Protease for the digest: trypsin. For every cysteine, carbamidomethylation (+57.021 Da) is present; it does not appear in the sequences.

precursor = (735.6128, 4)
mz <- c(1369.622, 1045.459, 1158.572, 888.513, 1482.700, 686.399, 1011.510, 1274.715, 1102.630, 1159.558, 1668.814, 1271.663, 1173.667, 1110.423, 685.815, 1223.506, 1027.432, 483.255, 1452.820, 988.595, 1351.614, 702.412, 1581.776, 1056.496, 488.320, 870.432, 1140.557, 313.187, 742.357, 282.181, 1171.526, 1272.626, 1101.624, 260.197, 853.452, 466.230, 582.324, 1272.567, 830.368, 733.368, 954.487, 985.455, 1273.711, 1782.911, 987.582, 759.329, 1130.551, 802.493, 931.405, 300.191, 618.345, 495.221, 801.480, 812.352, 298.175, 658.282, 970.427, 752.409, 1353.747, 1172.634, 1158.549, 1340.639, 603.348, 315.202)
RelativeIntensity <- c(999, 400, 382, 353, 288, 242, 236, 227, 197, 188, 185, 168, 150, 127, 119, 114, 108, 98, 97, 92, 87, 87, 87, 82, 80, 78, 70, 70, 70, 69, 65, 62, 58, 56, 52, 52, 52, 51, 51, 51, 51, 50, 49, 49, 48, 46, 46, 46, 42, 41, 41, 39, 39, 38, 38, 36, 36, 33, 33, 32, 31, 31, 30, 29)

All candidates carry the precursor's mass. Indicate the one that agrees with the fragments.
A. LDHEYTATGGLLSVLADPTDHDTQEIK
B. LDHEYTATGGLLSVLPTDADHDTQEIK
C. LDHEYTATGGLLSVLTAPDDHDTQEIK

Best fit: B
Matched fragment ions of the b and y series: 17 for A, 20 for B and 17 for C.

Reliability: near certain, 99%
Peak identities:
260.20	y2 +IK
618.35	y5 +TQE
733.37	y6 +D
870.43	y7 +H
985.46	y8 +D
1056.50	y9 +A
1171.53	y10 +D
1272.57	y11 +T
1369.62	y12 +P
1482.70	y13 +L
1581.78	y14 +V
1668.81	y15 +S
495.22	b4
658.28	b5 +Y
759.33	b6 +T
830.37	b7 +A
931.41	b8 +T
1045.46	b10 +GG
1158.55	b11 +L
1340.64	b25^2
1351.61	y12-18
812.35	b7-18
970.43	b9-18
1130.55	a11
282.18	int. LSV-18
300.19	int. LSV
Probably mixed in: VPTANVSVVDLTVR (2+), giving b3 298.18, b5 483.26, y4 488.32, b6 582.32, y5 603.35, y6 702.41, y7 801.48, y8 888.51, y9 987.58, y10 1101.62, y12 1273.71